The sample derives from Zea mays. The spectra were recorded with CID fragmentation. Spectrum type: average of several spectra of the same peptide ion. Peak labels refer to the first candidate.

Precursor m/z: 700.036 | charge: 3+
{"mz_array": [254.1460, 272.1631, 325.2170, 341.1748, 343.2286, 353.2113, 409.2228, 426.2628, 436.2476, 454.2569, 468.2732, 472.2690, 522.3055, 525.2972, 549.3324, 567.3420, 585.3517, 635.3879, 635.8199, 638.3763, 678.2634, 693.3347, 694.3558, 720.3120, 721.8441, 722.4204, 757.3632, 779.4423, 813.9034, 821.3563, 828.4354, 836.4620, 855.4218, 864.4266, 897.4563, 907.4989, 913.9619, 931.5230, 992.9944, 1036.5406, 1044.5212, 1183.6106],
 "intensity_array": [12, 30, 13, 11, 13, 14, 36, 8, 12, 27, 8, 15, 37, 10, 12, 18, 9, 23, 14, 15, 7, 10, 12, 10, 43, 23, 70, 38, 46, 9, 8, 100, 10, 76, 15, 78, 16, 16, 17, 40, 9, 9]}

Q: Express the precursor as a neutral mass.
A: 2097.086 Da [(m/z − 1.00728) × 3].

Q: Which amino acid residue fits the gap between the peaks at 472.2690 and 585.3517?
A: The interval measures 113.0827 and matches leucine or isoleucine (L/I), residue mass 113.0841.

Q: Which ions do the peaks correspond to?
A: [(409.2228, "y3+"), (522.3055, "y4+"), (635.3879, "y5+"), (722.4204, "y6+"), (779.4423, "y7+"), (836.4620, "y8+"), (907.4989, "y9+"), (454.2569, "y9++"), (1036.5406, "y10+"), (1183.6106, "y11+"), (635.8199, "y12++"), (693.3347, "y13++"), (721.8441, "y14++"), (757.3632, "y15++"), (813.9034, "y16++"), (864.4266, "y17++"), (992.9944, "y20++"), (472.2690, "b5+"), (585.3517, "b6+"), (828.4354, "b9+"), (913.9619, "b19++"), (855.4218, "y17-H2O++"), (254.1460, "b3-H2O+"), (353.2113, "b4-H2O+"), (567.3420, "b6-H2O+"), (638.3763, "b7-H2O+"), (897.4563, "b10-H2O+"), (1044.5212, "b11-H2O+"), (694.3558, "prec-NH3+++")]

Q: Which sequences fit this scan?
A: LGTVTLAGDSFEAGGSIIHPR
Estimated probability: 99%
Other candidates: -

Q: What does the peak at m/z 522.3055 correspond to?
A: m/z 522.3055 represents y4+, namely the last 4 residues (IHPR), charge 1+.